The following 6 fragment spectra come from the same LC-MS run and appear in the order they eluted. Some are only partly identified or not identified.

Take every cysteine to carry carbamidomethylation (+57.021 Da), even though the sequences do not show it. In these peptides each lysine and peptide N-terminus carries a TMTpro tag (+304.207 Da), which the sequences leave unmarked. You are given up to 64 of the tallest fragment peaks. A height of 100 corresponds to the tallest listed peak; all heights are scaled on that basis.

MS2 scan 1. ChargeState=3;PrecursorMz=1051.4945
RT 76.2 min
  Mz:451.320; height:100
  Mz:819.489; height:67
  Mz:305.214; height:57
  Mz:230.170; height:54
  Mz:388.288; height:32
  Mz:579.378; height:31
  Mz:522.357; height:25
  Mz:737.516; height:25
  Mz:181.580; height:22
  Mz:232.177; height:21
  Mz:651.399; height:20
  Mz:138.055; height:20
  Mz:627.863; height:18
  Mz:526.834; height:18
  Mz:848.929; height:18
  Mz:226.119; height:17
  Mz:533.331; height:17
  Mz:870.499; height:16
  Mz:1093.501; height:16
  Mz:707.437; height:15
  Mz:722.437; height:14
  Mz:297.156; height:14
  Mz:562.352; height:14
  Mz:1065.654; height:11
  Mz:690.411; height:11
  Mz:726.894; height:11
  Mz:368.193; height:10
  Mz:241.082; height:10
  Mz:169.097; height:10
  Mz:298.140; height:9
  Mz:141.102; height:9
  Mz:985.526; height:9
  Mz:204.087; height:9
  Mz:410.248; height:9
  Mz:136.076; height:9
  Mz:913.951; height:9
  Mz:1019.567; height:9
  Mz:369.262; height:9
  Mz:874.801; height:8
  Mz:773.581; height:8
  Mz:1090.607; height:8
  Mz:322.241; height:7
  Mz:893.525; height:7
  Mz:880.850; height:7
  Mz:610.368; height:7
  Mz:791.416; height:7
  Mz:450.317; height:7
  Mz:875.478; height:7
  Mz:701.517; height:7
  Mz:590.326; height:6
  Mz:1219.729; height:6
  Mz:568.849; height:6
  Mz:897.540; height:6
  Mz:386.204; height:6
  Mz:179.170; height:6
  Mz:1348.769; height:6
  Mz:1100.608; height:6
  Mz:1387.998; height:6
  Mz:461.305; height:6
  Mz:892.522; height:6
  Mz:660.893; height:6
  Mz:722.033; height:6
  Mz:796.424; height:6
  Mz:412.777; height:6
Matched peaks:
| m/z | ion |
|---|---|
| 136.076 | immonium Y |
| 305.214 | cleaved tag |
| 369.262 | b1++ |
| 412.777 | b2++ |
| 451.320 | y1+ |
| 526.834 | b4++ |
| 562.352 | y2-NH3+ |
| 579.378 | y2+ |
| 627.863 | b6++ |
| 690.411 | y3-NH3+ |
| 707.437 | y3+ |
| 726.894 | b8-H3PO4++ |
| 737.516 | b1+ |
| 791.416 | b9-H3PO4++ |
| 848.929 | b10-H3PO4++ |
| 870.499 | y4+ |
| 985.526 | y5+ |
Top hit: KSLDSDES(+79.97)EDEEDDYQQK
Confidence: fairly confident, 95%
Share of listed intensity explained: 39% | Source protein: 28 kDa heat- and acid-stable phosphoprotein (PDAP1, Q13442) | Position in protein: 56-73

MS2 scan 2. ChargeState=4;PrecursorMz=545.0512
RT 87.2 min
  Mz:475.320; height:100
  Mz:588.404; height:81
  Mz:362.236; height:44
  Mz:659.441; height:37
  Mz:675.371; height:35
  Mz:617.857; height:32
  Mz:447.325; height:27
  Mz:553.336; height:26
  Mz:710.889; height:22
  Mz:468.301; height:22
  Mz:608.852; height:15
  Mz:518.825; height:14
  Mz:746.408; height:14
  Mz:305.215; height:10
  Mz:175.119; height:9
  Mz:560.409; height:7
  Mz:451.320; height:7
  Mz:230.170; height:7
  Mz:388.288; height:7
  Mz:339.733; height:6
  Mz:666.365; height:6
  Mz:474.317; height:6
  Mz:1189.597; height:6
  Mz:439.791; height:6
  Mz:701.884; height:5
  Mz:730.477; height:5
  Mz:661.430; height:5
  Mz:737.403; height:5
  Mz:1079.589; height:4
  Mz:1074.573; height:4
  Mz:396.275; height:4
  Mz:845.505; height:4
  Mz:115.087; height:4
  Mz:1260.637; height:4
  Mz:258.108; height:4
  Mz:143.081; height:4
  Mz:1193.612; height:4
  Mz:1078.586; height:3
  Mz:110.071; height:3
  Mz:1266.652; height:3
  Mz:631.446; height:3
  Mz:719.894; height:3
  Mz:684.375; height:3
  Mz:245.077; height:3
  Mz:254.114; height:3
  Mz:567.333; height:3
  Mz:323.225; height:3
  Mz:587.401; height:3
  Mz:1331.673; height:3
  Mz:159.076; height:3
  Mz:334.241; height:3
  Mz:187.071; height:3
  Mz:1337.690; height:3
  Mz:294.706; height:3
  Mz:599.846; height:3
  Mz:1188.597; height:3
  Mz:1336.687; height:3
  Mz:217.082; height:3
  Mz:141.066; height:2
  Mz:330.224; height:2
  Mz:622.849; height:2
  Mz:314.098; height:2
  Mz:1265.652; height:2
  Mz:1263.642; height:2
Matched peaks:
| m/z | ion |
|---|---|
| 115.087 | AA-CO internal |
| 141.066 | TG-H2O internal |
| 143.081 | AA internal |
| 159.076 | TG internal |
| 175.119 | y1+ |
| 187.071 | AD internal |
| 217.082 | DE-CO internal |
| 245.077 | DE internal |
| 258.108 | AAD internal |
| 305.215 | cleaved tag |
| 334.241 | a1+ |
| 339.733 | y3++ |
| 362.236 | b1+ |
| 396.275 | y4++ |
| 439.791 | y5++ |
| 447.325 | a2+ |
| 468.301 | y6++ |
| 475.320 | b2+ |
| 518.825 | y7++ |
| 553.336 | y8-H3PO4++ |
| 560.409 | a3+ |
| 588.404 | b3+ |
| 617.857 | y9-H3PO4++ |
| 631.446 | a4+ |
| 659.441 | b4+ |
| 661.430 | y3-NH3+ |
| 675.371 | y10-H3PO4++ |
| 710.889 | y11-H3PO4++ |
| 730.477 | b5+ |
| 746.408 | y12-H3PO4++ |
| 845.505 | b6+ |
Top hit: GILAADES(+79.97)TGSIAKR
Confidence: fairly confident, 95%
Share of listed intensity explained: 80% | Source protein: Fructose-bisphosphate aldolase A (ALDOA, P04075) | Position in protein: 29-43

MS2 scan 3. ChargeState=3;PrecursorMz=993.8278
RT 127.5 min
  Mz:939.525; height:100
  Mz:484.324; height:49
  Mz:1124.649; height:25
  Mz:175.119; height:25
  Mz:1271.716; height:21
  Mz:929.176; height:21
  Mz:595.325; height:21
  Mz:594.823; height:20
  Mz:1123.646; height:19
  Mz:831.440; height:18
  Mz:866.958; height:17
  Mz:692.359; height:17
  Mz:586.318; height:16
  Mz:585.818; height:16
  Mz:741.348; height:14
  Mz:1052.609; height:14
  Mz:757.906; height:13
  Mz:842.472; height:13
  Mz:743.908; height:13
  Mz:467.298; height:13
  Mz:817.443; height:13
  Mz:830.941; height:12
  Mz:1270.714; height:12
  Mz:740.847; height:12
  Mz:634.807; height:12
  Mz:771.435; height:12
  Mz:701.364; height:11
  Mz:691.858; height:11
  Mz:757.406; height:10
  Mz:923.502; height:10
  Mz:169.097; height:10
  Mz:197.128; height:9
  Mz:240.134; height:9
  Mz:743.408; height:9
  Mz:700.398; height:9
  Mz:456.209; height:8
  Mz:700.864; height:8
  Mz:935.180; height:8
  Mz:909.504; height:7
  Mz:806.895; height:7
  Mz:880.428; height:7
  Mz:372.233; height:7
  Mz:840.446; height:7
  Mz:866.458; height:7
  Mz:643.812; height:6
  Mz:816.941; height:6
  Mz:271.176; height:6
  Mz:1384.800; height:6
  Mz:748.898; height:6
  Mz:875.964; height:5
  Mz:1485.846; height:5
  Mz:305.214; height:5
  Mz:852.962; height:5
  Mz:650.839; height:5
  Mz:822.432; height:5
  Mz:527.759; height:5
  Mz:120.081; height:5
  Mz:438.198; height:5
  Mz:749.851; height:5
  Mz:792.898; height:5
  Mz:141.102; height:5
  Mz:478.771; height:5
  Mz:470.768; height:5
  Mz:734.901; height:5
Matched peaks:
| m/z | ion |
|---|---|
| 120.081 | immonium F |
| 175.119 | y1+ |
| 240.134 | PAA internal |
| 271.176 | y2-NH3+ |
| 305.214 | cleaved tag |
| 372.233 | b4-H3PO4++ |
| 456.209 | PAASE internal |
| 467.298 | y4-NH3+ |
| 484.324 | y4+ |
| 527.759 | b7-H3PO4++ |
| 634.807 | b9-H3PO4++ |
| 700.398 | y6+ |
| 749.851 | b11-H3PO4++ |
| 771.435 | y7+ |
| 842.472 | y8+ |
| 939.525 | y9+ |
| 1052.609 | y10+ |
| 1123.646 | y11+ |
| 1124.649 | y11+ 13C |
| 1270.714 | y12+ |
Top hit: RRGS(+79.97)SGS(+79.97)VDETLFALPAASEPVIR
Confidence: tentative, 40%
Other contenders: RRGS(+79.97)SGSVDET(+79.97)LFALPAASEPVIR (doubtful, 25%); RRGS(+79.97)S(+79.97)GSVDETLFALPAASEPVIR (doubtful, 20%)
The doubt is over which residue is modified.
Source protein: Reticulon-4 (RTN4, Q9NQC3) | Position in protein: 178-201

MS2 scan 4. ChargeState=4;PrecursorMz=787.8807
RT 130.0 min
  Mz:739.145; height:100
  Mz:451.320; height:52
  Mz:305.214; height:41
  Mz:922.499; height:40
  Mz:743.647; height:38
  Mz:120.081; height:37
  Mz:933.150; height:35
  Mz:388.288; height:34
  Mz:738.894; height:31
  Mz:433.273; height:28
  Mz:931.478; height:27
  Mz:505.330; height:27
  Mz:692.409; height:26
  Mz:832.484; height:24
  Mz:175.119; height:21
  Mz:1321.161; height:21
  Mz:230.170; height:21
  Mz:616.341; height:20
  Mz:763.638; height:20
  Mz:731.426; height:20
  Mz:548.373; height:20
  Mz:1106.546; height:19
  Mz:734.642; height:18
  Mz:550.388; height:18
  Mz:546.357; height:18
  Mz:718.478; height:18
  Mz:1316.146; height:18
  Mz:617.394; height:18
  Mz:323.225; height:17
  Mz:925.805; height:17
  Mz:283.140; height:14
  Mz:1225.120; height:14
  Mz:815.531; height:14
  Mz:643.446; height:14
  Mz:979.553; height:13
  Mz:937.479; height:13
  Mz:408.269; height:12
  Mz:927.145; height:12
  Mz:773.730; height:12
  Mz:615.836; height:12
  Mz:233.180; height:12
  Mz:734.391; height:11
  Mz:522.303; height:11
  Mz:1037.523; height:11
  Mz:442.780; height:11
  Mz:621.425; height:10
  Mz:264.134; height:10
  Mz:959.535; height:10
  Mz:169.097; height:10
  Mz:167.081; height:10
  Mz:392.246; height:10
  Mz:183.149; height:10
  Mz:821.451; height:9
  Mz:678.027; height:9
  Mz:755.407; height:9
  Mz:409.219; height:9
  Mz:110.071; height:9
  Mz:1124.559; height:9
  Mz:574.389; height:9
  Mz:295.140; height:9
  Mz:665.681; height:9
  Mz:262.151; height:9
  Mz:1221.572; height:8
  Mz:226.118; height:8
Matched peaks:
| m/z | ion |
|---|---|
| 120.081 | immonium F |
| 175.119 | y1+ |
| 262.151 | y2+ |
| 305.214 | cleaved tag |
| 392.246 | b1+ |
| 409.219 | y3+ |
| 505.330 | b2+ |
| 522.303 | y4+ |
| 574.389 | a3+ |
| 615.836 | b8++ |
| 692.409 | y6+ |
| 731.426 | b4+ |
| 821.451 | y7+ |
| 922.499 | y8+ |
| 959.535 | b6+ |
| 1037.523 | y9+ |
| 1106.546 | y10-H3PO4+ |
| 1221.572 | y11-H3PO4+ |
Top hit: SLPELDRDKS(+79.97)DS(+79.97)DTEGLLFSR
Confidence: confident, 99%
Share of listed intensity explained: 27% | Source protein: Band 4.1-like protein 1 (EPB41L1, Q9H4G0) | Position in protein: 639-659

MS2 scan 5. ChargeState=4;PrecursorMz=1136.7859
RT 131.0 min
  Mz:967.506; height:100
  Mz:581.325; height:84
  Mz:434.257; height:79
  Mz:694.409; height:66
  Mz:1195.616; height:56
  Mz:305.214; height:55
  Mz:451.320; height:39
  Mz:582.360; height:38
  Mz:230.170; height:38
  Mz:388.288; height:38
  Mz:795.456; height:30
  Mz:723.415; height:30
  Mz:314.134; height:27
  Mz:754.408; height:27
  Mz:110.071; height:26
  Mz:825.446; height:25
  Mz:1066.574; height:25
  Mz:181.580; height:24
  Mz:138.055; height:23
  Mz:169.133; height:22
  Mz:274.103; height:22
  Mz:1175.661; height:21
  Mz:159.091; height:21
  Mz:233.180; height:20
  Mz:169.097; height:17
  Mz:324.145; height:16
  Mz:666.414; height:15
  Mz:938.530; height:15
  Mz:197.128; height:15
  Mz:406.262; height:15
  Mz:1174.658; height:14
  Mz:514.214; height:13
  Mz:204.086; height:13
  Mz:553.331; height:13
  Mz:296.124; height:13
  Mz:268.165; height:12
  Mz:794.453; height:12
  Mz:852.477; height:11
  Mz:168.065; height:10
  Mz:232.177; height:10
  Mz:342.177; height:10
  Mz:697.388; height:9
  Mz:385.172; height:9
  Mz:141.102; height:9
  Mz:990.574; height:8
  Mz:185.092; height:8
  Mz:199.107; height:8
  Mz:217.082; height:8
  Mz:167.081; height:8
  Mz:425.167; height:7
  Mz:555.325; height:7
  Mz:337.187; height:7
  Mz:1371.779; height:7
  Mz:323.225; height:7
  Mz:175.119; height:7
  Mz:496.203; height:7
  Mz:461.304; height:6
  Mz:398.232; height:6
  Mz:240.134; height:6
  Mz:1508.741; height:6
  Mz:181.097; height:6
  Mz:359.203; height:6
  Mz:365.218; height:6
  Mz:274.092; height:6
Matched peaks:
| m/z | ion |
|---|---|
| 110.071 | immonium H |
| 159.091 | immonium W |
| 181.097 | PT-H2O internal |
| 199.107 | PT internal |
| 217.082 | TD internal |
| 274.103 | TGD internal |
| 296.124 | PTD-H2O internal |
| 305.214 | cleaved tag |
| 314.134 | PTD internal |
| 324.145 | WH internal |
| 385.172 | PTDA internal |
| 406.262 | a1+ |
| 434.257 | b1+ |
| 451.320 | y1+ |
| 514.214 | PTDAE internal |
| 553.331 | a2+ |
| 581.325 | b2+ |
| 582.360 | y2+ |
| 666.414 | a3+ |
| 694.409 | b3+ |
| 697.388 | y3+ |
| 754.408 | y4+ |
| 795.456 | b4+ |
| 825.446 | y5+ |
| 852.477 | b5+ |
| 938.530 | y6+ |
| 967.506 | b6+ |
| 1066.574 | b7+ |
| 1195.616 | b8+ |
| 1508.741 | b11+ |
Top hit: EFITGDVEPTDAES(+79.97)EWHSENEEEEKLAGDMK
Confidence: tentative, 50%
Other contenders: EFITGDVEPTDAESEWHS(+79.97)ENEEEEKLAGDMK (tentative, 45%)
The doubt is over which residue is modified.
Source protein: Nucleosome assembly protein 1-like 4 (NAP1L4, Q99733) | Position in protein: 108-138

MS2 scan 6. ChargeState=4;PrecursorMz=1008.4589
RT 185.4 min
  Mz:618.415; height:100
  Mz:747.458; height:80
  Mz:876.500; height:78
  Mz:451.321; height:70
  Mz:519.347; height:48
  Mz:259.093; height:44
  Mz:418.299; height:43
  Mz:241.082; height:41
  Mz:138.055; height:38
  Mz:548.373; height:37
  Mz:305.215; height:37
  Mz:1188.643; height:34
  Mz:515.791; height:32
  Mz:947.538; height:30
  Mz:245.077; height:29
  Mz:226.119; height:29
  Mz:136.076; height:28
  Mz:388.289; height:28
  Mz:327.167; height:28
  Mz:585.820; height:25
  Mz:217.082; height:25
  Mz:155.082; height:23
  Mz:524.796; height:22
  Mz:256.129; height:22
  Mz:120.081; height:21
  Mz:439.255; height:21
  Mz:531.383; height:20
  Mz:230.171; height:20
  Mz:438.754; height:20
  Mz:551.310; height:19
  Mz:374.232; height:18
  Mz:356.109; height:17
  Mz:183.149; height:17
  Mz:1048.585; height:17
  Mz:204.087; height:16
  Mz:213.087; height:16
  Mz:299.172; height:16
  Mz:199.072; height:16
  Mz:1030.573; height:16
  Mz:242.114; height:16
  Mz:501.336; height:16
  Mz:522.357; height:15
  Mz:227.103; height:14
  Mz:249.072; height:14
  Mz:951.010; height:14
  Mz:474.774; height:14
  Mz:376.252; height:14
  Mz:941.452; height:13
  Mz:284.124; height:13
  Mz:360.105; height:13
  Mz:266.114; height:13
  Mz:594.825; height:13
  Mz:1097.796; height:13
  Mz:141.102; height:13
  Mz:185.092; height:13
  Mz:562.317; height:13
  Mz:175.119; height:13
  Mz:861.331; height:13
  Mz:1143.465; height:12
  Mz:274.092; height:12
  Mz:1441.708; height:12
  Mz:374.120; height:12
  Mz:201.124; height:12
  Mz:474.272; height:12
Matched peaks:
| m/z | ion |
|---|---|
| 249.072 | y2+ |
| 299.172 | GLQ internal |
| 305.215 | cleaved tag |
| 356.109 | DEE-H2O internal |
| 360.105 | y3-H2O+ |
| 374.120 | DEE internal |
| 418.299 | b1+ |
| 501.336 | b2-H2O+ |
| 519.347 | b2+ |
| 618.415 | b3+ |
| 747.458 | b4+ |
| 876.500 | b5+ |
| 947.538 | b6+ |
| 1030.573 | b7-H2O+ |
| 1048.585 | b7+ |
| 1188.643 | b9-H3PO4+ |
Top hit: LTVEEATAS(+79.97)VSEGGGLQGISMKDSDEEDEEDD
Confidence: leaning, 70%
Other contenders: LTVEEAT(+79.97)ASVSEGGGLQGISMKDSDEEDEEDD (doubtful, 10%); other (doubtful, 20%)
The doubt is over which residue is modified.

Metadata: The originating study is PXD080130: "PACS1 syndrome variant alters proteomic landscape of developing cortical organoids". Source organism: Homo sapiens. Sample conditions: material: cortical organoids. The proteins were cleaved with trypsin. MS2 spectra: HCD, acquired on Orbitrap Fusion Lumos.